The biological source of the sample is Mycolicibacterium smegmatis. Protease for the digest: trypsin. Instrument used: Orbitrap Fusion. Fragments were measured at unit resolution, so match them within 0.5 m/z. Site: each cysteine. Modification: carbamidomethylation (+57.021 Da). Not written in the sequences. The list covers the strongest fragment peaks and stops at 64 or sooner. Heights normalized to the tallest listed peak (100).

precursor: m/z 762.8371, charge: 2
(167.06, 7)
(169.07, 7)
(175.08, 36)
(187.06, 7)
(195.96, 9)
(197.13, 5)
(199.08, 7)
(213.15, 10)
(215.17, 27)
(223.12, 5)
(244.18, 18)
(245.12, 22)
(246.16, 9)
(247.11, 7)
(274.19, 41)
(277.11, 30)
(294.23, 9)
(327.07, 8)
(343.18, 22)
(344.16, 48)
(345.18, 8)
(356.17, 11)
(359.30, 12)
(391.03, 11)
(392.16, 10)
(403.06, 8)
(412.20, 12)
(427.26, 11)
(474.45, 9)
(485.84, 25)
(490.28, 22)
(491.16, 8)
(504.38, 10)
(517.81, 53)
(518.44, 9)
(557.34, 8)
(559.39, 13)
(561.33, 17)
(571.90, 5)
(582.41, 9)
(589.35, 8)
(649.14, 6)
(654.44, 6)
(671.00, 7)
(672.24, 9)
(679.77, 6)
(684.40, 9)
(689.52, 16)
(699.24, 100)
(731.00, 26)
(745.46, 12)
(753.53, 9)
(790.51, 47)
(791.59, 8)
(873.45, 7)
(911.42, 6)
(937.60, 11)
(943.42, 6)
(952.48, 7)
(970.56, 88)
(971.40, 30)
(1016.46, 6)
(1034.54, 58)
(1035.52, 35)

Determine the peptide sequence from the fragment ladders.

In neutral form, the 2+ precursor at m/z 762.8371 has a mass of 1523.660 Da.

y series (read from the C-terminus; start 19.018, water plus a proton):
y1 175.08: +156.06 = R
y2 246.16: +71.08 = A
y3 359.30: +113.14 = L/I
y4 474.45: +115.15 = D
y5 561.33: +86.88 = S
y6 689.52: +128.19 = K/Q
y7 790.51: +100.99 = T
y8 937.60: +147.09 = maybe F, or M(+15.99)
y9 1034.54: +96.94 = P
Intact peptide (MH+) less the final y ion: 490.13 = a gap of unknown composition

b fragments, read from the N-terminus, starting with one proton (1.007):
b2 215.17: +214.16 = a gap that could be D + V, or L/I + T
b3 344.16: +128.99 = E

Given the precursor mass, the b ion at 344.16 and the y ion at 1034.54 break bonds that are 146.97 apart: maybe F, or M(+15.99)

Sequence with mass gaps: <214.16>E<146.97>P<147.09>T(K/Q)SDLAR. Read L as L or I.

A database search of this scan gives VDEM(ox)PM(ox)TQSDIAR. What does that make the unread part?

214.16 = VD (calculated 214.095)
146.97 = M(ox) (calculated 147.035)
147.09 = M(ox) (calculated 147.035)
The peptide's calculated mass is 1523.660 Da.

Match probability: 99%
Peak labels:
175.08  y1
246.16  y2
359.30  y3
474.45  y4
561.33  y5
689.52  y6
790.51  y7
937.60  y8
1034.54  y9
517.81  y9 2+
215.17  b2
344.16  b3
1016.46  y9-H2O
187.06  a2
791.59  y7 isotope
1035.52  y9 isotope